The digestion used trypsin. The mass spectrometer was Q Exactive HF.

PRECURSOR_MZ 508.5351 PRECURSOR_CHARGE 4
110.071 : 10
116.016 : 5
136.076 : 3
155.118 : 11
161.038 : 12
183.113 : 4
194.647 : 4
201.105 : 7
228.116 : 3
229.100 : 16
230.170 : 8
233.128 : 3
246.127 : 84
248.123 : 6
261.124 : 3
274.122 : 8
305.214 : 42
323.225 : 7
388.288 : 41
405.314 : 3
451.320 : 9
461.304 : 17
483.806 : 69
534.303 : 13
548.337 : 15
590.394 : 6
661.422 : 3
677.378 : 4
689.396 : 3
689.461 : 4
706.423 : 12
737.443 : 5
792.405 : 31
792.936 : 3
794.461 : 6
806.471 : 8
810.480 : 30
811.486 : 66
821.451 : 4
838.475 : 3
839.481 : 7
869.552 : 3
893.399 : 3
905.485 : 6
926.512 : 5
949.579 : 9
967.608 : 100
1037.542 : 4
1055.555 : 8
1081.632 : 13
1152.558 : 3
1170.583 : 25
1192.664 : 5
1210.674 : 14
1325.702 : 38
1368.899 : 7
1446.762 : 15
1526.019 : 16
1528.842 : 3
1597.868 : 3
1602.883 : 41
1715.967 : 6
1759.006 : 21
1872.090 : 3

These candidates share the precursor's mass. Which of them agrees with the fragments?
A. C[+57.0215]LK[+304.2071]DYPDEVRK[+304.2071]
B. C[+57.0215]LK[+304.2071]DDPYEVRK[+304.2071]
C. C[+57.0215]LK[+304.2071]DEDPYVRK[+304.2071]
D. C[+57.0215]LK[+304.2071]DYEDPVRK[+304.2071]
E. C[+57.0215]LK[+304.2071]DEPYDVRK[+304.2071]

C. Number of matched b and y ions: 6 for A, 7 for B, 9 for C, 6 for D and 7 for E.

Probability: 99%
Labelled peaks:
mz,ion
246.127,a2+
483.806,y5++
305.214,cleaved tag
1325.702,y8+
792.405,int K[+304.2071]DED
1210.674,y7+
1081.632,y6+
706.423,b3+
949.579,y5-NH3+
451.320,y1+
274.122,b2+
590.394,y2-NH3+
1192.664,y7-H2O+
689.461,y3-NH3+
821.451,b4+
677.378,int K[+304.2071]DE
661.422,int LK[+304.2071]D
869.552,y4+
136.076,imm(Y)
689.396,b3-NH3+